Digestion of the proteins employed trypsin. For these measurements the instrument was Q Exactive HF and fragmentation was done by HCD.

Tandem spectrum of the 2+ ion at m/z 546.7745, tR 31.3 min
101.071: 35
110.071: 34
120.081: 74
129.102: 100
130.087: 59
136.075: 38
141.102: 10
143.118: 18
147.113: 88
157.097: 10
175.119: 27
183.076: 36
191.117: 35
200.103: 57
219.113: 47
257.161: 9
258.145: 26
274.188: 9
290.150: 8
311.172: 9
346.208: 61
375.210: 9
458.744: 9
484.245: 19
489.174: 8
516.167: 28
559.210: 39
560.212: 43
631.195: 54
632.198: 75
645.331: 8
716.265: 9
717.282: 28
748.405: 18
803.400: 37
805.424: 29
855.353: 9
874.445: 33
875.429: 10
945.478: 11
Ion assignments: 101.07 -> Q immonium | 120.08 -> F immonium | 175.12 -> y1 | 191.12 -> a2 | 219.11 -> b2 | 290.15 -> b3 | 645.33 -> y5 | 803.40 -> b8 | 874.45 -> y8 | 945.48 -> y9
Leading candidate: FAASAQQVDR, high, 99%
Molecular formula: C46H73N15O16
Error: -1.4 ppm
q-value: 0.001
Order taken from the database: S4-A5, Q6-V8